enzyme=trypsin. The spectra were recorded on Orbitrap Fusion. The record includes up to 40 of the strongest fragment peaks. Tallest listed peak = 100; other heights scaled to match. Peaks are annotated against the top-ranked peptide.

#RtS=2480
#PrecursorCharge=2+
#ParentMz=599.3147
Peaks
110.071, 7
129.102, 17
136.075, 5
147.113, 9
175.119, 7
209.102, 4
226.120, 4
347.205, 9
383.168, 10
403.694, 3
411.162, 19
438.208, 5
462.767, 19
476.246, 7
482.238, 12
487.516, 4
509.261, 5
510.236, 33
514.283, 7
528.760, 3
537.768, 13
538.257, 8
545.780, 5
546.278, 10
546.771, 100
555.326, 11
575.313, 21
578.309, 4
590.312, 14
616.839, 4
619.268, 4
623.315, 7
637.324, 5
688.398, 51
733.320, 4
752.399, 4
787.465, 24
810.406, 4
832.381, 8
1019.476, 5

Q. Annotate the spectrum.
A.
  175.119 y1
  347.205 y3
  476.246 y4
  575.313 y5
  688.398 y6
  787.465 y7
  462.767 y8²⁺
  411.162 b4
  510.236 b5
  623.315 b6
  383.168 a4
  482.238 a5
  590.312 parent-H2O²⁺
  110.071 Imm-H

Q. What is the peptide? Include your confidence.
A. TGDHVIVETAR
P(correct): 99%

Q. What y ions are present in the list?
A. y1, y3, y4, y5, y6, y7 and y8.

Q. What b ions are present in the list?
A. b4, b5 and b6.

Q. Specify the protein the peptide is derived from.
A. Cell fate regulator YaaT (PSP1 superfamily) (ABID13_003672, A0A3E2V8U6, Enterocloster citroniae), residues 27 to 37 (shared; other genes: 1).